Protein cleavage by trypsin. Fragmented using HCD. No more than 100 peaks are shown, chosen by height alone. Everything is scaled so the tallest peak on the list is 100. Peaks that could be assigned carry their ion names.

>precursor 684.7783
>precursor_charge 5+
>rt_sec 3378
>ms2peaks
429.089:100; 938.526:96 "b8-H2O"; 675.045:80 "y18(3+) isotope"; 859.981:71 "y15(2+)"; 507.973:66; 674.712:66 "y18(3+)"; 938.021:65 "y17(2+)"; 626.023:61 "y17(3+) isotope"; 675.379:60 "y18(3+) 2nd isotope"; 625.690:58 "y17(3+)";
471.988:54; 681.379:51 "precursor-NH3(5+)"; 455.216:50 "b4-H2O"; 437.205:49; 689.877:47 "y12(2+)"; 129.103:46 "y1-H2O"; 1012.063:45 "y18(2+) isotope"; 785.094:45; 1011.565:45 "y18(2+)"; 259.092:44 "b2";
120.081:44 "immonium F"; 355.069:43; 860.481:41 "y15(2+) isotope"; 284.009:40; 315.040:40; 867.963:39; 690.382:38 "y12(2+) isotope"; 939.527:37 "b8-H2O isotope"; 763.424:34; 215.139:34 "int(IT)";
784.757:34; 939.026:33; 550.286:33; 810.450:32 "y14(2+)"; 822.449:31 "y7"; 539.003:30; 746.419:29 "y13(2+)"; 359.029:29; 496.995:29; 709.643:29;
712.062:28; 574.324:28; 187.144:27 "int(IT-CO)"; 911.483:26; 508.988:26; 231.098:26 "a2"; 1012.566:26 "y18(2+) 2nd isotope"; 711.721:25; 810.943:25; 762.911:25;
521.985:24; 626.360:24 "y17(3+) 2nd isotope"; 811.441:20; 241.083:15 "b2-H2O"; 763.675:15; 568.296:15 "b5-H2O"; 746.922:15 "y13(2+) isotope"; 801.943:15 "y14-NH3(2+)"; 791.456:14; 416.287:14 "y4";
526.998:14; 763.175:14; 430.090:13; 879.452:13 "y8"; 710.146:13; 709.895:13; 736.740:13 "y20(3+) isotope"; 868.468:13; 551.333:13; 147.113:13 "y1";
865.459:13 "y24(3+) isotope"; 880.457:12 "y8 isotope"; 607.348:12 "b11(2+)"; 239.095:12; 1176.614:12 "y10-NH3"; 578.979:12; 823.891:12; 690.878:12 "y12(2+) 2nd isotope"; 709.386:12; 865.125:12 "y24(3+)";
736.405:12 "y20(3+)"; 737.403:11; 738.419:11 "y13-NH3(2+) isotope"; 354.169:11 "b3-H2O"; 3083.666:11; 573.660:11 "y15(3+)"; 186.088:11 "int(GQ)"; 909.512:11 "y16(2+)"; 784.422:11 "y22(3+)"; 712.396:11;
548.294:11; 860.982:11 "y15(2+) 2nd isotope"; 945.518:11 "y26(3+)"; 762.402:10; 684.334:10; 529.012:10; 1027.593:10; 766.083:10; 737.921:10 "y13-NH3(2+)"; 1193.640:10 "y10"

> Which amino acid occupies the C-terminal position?
Lysine, written K.

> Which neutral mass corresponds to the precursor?
3418.855 Da. Working: subtract the proton mass 1.00728 from the m/z, then multiply by 5.

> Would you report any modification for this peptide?
No, there is none to report.

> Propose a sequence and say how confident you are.
1. EEITLLKELGSGQFGVVQLGKWKGQYDVAVK: 99%

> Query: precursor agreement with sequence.
The deviation from the calculated m/z of 684.7773 is +1.5 ppm.

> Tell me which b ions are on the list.
b2 and b11.

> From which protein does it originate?
Cytoplasmic tyrosine-protein kinase BMX (BMX, P51813), residues 415 to 445.

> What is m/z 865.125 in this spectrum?
You are looking at y24(3+) at m/z 865.125, which corresponds to the last 24 residues (ELGSGQFGVVQLGKWKGQYDVAVK), charge 3+.